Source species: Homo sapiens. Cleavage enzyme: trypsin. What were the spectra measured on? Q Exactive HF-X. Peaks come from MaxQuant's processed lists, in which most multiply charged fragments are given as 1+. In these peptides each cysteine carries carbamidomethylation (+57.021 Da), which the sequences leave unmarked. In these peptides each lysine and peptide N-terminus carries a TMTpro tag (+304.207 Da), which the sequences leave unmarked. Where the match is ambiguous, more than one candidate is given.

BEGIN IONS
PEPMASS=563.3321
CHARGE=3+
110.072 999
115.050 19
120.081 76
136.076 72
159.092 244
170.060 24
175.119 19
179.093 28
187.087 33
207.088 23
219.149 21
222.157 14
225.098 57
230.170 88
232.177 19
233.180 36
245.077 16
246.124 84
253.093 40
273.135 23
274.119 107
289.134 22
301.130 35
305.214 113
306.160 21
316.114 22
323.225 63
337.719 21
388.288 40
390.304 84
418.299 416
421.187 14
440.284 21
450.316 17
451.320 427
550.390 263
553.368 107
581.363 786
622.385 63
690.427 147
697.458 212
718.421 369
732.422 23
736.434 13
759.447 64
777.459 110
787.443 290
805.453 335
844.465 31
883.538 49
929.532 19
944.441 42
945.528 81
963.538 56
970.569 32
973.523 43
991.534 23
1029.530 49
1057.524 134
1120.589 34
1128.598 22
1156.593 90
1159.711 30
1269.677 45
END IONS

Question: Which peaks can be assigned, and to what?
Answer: 110.072 = H immonium | 120.081 = F immonium | 136.076 = Y immonium | 159.092 = W immonium | 207.088 = internal-HS-H2O | 225.098 = internal-HS | 246.124 = internal-SW-CO | 273.135 = internal-YH-CO | 274.119 = internal-SW | 301.130 = internal-YH | 305.214 = tag ion | 390.304 = a1 | 418.299 = b1 | 421.187 = internal-SWF | 451.320 = y1 | 550.390 = y2 | 553.368 = a2 | 581.363 = b2 | 690.427 = a3 | 697.458 = y3 | 718.421 = b3 | 777.459 = a4 | 787.443 = b4-H2O | 805.453 = b4 | 883.538 = y4 | 963.538 = a5 | 970.569 = y5 | 973.523 = b5-H2O | 991.534 = b5 | 1120.589 = b6-H2O

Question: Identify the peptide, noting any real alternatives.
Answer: LYHSWFVK (99%)